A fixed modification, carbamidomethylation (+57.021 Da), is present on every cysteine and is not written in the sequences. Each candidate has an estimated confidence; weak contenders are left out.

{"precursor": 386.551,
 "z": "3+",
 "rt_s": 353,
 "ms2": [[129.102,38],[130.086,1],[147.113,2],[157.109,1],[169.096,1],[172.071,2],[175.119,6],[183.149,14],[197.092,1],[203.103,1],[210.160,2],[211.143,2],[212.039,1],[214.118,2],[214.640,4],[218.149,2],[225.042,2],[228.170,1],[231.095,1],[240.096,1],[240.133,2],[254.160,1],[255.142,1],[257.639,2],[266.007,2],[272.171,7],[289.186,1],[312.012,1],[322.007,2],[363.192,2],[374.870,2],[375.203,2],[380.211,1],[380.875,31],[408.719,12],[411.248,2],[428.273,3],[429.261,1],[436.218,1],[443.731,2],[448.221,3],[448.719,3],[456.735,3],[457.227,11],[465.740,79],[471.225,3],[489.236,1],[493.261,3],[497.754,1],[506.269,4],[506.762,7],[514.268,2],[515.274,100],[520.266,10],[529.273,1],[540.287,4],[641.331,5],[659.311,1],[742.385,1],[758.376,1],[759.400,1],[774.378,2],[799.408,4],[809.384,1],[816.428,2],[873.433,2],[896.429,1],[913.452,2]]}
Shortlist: {"KVNGTTERPR": "99%"}
Modified residues: none
Molecular formula: C47H84N18O16
Matched intensity: 72%
Bonds covered: 7 of 9
Stretches of unproven order: T5-E7
Ion assignments:
m/z 157.109: y1-H2O+
m/z 172.071: internal-NG
m/z 175.119: y1+
m/z 203.103: internal-TT
m/z 210.160: b2-H2O+
m/z 211.143: b2-NH3+
m/z 214.118: internal-VN
m/z 214.640: y3++
m/z 228.170: b2+
m/z 231.095: internal-TE
m/z 254.160: y2-H2O+
m/z 255.142: y2-NH3+
m/z 272.171: y2+
m/z 380.211: y6++
m/z 380.875: p-NH3+++
m/z 408.719: y7++
m/z 411.248: y3-NH3+
m/z 428.273: y3+
m/z 456.735: y8-H2O++
m/z 457.227: y8-NH3++
m/z 465.740: y8++
m/z 506.269: y9-H2O++
m/z 506.762: y9-NH3++
m/z 515.274: y9++
m/z 540.287: y4-NH3+
m/z 641.331: y5-NH3+
m/z 742.385: y6-NH3+
m/z 799.408: y7-NH3+
m/z 816.428: y7+
m/z 913.452: y8-NH3+

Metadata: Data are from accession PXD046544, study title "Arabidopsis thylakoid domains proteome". The sample under study is from Arabidopsis thaliana. Recorded for this sample: strain: Col-0; genotype: wild type; material: thylakoid stroma lamellae fraction. Protease used: trypsin. Data were collected with HCD fragmentation on Q Exactive.